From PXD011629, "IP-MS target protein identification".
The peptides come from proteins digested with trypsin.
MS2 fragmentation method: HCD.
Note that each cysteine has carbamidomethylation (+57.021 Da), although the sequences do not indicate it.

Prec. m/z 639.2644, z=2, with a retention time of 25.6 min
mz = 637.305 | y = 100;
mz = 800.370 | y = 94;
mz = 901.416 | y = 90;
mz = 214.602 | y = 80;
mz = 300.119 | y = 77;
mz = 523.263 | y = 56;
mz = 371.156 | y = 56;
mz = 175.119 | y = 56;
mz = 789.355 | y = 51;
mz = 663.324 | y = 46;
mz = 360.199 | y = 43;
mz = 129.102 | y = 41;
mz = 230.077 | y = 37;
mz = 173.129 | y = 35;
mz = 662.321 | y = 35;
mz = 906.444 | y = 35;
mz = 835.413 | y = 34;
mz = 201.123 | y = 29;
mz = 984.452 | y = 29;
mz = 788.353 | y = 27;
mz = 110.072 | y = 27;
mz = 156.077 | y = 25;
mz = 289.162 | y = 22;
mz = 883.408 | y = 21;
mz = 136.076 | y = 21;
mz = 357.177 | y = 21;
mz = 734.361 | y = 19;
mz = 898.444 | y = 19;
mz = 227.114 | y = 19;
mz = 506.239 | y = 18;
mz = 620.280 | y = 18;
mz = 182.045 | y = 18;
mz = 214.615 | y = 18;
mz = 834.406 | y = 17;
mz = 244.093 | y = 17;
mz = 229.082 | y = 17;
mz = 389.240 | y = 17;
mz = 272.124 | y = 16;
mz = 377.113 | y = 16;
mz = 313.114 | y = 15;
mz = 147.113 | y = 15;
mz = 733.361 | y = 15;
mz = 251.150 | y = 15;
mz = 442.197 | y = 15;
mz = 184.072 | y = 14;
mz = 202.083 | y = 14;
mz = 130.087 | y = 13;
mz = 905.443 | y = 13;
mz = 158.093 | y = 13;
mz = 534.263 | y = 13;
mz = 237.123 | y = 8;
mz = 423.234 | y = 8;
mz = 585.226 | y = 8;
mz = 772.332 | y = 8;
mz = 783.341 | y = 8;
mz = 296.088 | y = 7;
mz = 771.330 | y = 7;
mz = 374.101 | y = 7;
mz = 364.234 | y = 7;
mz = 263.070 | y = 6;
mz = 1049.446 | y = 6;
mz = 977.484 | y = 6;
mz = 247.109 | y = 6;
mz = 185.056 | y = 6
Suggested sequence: NDM(ox)TYNYANR (99%)
PTMs: oxidation on M3
Explained intensity: 40%
Bond coverage: 8 of 9
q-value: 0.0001
Organism: Homo sapiens
Measured neutral mass: 1276.514 Da
Residues the ladder does not order: N1-D2
Fragment matches: 175.119: y1, 289.162: y2, 360.199: y3, 523.263: y4, 637.305: y5, 800.370: y6, 901.416: y7, 230.077: b2, 377.113: b3, 158.093: y1-NH3, 506.239: y4-NH3, 620.280: y5-NH3, 783.341: y6-NH3, 883.408: y7-H2O, 984.452: y8-CH4SO, 313.114: b3-CH4SO, 202.083: a2, 136.076: Y immonium